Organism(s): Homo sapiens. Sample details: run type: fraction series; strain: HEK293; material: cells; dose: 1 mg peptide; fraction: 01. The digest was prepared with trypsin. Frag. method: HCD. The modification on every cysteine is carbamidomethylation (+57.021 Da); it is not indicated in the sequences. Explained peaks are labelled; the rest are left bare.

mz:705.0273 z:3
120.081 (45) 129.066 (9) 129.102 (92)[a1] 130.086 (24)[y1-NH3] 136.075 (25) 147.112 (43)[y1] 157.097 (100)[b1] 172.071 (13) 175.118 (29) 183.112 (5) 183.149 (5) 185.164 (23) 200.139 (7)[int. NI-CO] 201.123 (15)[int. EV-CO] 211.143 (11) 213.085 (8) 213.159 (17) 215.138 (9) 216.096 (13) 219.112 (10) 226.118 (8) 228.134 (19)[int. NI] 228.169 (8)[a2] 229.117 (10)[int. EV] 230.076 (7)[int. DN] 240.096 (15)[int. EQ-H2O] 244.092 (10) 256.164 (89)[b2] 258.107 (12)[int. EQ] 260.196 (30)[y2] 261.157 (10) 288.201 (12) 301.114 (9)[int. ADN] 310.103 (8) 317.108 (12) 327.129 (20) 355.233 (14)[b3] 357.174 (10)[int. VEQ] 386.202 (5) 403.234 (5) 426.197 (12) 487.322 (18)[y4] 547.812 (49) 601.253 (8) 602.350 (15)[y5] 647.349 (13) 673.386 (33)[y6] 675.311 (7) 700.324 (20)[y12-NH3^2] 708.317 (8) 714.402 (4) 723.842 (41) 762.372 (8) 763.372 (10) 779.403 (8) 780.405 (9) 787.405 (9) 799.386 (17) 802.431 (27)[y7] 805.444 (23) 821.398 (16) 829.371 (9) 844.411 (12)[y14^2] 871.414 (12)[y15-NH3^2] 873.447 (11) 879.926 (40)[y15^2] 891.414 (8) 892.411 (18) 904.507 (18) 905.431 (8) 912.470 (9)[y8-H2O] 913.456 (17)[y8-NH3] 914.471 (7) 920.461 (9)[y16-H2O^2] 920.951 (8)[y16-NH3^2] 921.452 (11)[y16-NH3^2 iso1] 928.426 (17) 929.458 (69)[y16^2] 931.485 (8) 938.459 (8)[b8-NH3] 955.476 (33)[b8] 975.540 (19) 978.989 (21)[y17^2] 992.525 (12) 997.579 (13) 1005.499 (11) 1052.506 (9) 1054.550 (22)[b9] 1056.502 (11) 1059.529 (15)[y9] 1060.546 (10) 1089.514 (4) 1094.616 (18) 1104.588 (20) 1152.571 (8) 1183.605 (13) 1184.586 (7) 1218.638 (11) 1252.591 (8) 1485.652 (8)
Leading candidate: [+43.0058]-LVVADREEVEQEADNILK
Conf.: 99%
Elemental formula: C89H149N25O34
Calculated mass: 2112.0699 Da
Precursor error: -4.6 ppm
Share of listed intensity explained: 52%
From protein: Diphthine methyl ester synthase (DPH5, Q9H2P9)
Species: Homo sapiens
Residues whose order the peaks leave open: D5-E8, E10-Q11, N15-I16